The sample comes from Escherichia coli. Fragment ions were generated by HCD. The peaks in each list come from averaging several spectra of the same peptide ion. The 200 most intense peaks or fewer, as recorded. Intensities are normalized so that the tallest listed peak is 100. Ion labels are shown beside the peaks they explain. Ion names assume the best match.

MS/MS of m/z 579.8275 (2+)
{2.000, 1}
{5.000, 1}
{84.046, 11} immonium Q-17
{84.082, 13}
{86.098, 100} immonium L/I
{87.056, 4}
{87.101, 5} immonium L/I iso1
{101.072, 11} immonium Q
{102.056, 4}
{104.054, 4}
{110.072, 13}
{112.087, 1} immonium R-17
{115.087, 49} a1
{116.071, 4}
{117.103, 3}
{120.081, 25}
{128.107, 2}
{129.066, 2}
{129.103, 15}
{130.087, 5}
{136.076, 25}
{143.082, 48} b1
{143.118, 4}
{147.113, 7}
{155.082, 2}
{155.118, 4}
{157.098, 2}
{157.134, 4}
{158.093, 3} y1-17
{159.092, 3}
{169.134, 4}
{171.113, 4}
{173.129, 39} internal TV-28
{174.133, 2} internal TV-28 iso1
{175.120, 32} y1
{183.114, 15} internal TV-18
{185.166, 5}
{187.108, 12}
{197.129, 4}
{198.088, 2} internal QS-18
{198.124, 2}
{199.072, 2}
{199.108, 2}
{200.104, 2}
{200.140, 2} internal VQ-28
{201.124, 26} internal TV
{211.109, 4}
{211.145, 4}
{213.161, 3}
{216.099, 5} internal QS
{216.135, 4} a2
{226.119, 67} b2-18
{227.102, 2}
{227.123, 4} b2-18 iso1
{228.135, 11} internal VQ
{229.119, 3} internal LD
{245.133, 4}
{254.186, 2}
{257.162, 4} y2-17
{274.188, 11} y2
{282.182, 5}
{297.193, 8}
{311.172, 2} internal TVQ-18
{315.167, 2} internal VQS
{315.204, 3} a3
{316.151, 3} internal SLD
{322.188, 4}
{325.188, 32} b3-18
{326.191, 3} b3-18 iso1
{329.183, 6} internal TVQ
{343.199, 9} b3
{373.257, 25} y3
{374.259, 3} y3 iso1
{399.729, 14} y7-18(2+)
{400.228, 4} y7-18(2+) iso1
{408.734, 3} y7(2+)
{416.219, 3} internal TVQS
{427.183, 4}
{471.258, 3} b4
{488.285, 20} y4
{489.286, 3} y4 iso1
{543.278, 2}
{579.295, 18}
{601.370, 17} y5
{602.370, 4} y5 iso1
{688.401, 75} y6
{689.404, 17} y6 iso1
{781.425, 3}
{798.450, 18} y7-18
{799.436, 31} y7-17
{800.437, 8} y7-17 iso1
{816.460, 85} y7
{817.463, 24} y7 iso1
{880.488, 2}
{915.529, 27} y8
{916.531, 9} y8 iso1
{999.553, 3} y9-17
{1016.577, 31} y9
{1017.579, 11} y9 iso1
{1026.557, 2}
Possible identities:
#1 (carb)-VTVQSLDVVR (near certain, 99%)
Modifications: carbamylation on the N-terminus
Share of listed intensity explained: 79%
Bonds covered: 9 of 9
Protein match: Large ribosomal subunit protein uL3 (rplC, P60438)
Residues: 170-179
Taxon: Escherichia coli